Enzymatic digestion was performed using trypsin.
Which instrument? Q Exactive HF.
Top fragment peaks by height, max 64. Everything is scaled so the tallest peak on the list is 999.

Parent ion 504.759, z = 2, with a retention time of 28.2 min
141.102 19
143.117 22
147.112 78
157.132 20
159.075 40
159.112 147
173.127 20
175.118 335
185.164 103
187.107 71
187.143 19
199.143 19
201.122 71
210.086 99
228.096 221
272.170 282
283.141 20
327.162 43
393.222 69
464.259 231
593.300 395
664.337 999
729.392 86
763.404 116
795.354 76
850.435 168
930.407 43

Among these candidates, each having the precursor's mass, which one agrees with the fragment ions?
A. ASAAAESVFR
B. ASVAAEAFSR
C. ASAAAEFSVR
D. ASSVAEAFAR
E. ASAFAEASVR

Candidate D. b and y ion matches: 3 for A, 3 for B, 3 for C, 8 for D and 3 for E.

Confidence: 0.99
Fragment annotation:
175.118	y1
393.222	y3
464.259	y4
593.300	y5
664.337	y6
763.404	y7
850.435	y8
159.075	b2
228.096	b3-H2O
327.162	b4-H2O
159.112	internal-SV-CO
187.107	internal-SV